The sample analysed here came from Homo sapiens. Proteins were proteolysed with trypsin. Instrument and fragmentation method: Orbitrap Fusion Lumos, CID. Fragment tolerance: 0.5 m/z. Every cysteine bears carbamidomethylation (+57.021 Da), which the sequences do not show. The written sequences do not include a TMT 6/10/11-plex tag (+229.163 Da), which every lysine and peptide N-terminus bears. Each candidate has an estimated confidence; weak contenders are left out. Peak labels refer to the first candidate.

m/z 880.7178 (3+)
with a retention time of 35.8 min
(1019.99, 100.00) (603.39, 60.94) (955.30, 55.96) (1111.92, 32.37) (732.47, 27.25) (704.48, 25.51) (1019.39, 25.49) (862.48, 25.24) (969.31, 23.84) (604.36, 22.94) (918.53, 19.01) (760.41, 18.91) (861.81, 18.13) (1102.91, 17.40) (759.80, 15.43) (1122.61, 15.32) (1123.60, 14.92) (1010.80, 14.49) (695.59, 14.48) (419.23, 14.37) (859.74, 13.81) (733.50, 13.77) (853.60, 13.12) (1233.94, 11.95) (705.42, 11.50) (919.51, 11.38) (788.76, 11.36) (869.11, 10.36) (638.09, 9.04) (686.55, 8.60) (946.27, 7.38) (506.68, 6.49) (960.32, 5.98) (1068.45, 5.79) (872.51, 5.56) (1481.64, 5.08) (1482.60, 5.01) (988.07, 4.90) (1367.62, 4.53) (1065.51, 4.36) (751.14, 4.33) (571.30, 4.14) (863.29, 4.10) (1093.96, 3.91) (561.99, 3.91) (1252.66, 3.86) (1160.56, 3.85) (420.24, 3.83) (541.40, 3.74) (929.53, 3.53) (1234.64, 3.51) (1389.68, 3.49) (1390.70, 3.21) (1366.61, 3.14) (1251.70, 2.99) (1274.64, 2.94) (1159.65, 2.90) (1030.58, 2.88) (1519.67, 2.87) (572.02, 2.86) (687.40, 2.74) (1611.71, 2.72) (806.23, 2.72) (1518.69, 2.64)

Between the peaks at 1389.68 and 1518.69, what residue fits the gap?
Difference 129.01, in line with glutamate (E) (residue mass 129.04).

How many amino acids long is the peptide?
Residue count: 22.

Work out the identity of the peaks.
419.23 is y3 | 420.24 is y3 13C | 541.40 is b3 | 561.99 is y10++ | 603.39 is y5 | 604.36 is y5 13C | 638.09 is b10++ | 686.55 is b11-H2O++ or b4-H2O | 695.59 is b11++ | 704.48 is b4 | 705.42 is b4 13C | 732.47 is y6 | 733.50 is y6 13C | 759.80 is b12++ | 788.76 is b13++ | 861.81 is b14++ | 872.51 is b6 | 918.53 is y8 | 919.51 is y8 13C | 929.53 is b7 | 955.30 is b16++ | 969.31 is y18++ | 1019.39 is b17++ | 1030.58 is b8 | 1065.51 is y9 | 1093.96 is y20++ | 1111.92 is b19++ | 1122.61 is y10 | 1159.65 is b9 | 1233.94 is b21++ | 1234.64 is y11-NH3 | 1251.70 is y11 | 1274.64 is b10 | 1366.61 is y12 | 1389.68 is b11 | 1390.70 is b11 13C | 1481.64 is y13 | 1482.60 is y13 13C | 1518.69 is b12 | 1519.67 is b12 13C

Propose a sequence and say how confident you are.
HSSYPAGTEDDEGM[Oxidation]GEEPSPFR
Confidence in the match: secure